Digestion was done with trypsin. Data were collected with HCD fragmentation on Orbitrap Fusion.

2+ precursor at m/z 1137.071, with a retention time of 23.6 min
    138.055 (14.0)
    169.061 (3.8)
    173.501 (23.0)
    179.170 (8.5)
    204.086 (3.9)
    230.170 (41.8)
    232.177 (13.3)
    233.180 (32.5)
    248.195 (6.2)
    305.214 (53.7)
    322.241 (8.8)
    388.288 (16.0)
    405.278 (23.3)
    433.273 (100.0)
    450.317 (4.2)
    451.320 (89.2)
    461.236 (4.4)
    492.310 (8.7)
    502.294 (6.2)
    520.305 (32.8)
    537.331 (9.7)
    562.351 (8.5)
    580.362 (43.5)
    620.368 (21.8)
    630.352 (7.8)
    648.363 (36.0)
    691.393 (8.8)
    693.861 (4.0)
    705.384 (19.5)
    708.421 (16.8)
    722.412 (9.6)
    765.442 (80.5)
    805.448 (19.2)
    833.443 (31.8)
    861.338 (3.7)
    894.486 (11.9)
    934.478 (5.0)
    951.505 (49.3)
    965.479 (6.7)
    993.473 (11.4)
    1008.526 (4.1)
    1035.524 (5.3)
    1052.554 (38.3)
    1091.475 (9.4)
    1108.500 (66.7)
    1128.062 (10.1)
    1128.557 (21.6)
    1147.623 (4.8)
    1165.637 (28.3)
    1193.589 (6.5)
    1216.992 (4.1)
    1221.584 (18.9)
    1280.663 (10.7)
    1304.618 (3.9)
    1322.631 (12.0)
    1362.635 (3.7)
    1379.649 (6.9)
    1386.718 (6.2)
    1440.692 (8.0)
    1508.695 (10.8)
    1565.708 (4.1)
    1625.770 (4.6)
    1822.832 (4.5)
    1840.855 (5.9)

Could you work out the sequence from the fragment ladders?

The precursor's neutral mass is 2272.127 Da, given m/z 1137.071 and charge 2+.

Start at 19.018 (water plus a proton) and follow the y series from the C-terminus:
y1 451.320: +432.302 = K(+304.21)
y2 580.362: +129.042 = E
y3 708.421: +128.059 = Q
y4 765.442: +57.021 = G
y5 894.486: +129.044 = E
y6 951.505: +57.019 = G
y7 1052.554: +101.049 = T
y8 1165.637: +113.083 = L/I
y9 1280.663: +115.026 = D
y10 1440.692: +160.029 = C(+57.02)
y12 1625.770: +185.078 = possibly A + N, or G + Q (order not shown)
y14 1840.855: +215.085 = possibly N + T, or Q + S (order not shown)
How far from the last y ion to MH+? 432.28 = Q with the terminal +304.21

From a start of one proton (1.007), the b ions read from the N-terminal end:
b1 433.273: +432.266 = Q with the terminal +304.21
b2 520.305: +87.032 = S
b3 648.363: +128.058 = Q
b4 705.384: +57.021 = G
b5 833.443: +128.059 = Q
b6 993.473: +160.030 = C(+57.02)
b7 1108.500: +115.027 = D
b8 1221.584: +113.084 = L/I
b9 1322.631: +101.047 = T
b10 1379.649: +57.018 = G
b11 1508.695: +129.046 = E
b12 1565.708: +57.013 = G
Spacing between the final b ion and MH+ minus water: 689.42 = an unresolved gap

Record: peptide [+304.2071]-QSQGQC[+57.0215]DLTGEGQEK[+304.2071], matched; mass 2272.125 Da, calculated. The mass differences alone cannot distinguish L from I.

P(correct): 0.99
Fragment annotation:
305.214,intact tag
405.278,a1
433.273,b1
451.320,y1
492.310,a2
502.294,b2-H2O
520.305,b2
562.351,y2-H2O
580.362,y2
620.368,a3
630.352,b3-H2O
648.363,b3
691.393,y3-NH3
705.384,b4
708.421,y3
765.442,y4
805.448,a5
833.443,b5
894.486,y5
934.478,y6-NH3
951.505,y6
965.479,a6
993.473,b6
1035.524,y7-NH3
1052.554,y7
1091.475,b7-NH3
1108.500,b7
1128.062,precursor-H2O++
1128.557,precursor-NH3++
1147.623,y8-H2O
1165.637,y8
1193.589,a8
1221.584,b8
1280.663,y9
1304.618,b9-H2O
1322.631,b9
1362.635,b10-NH3
1379.649,b10
1440.692,y10
1508.695,b11
1565.708,b12
1625.770,y12
1822.832,b14
1840.855,y14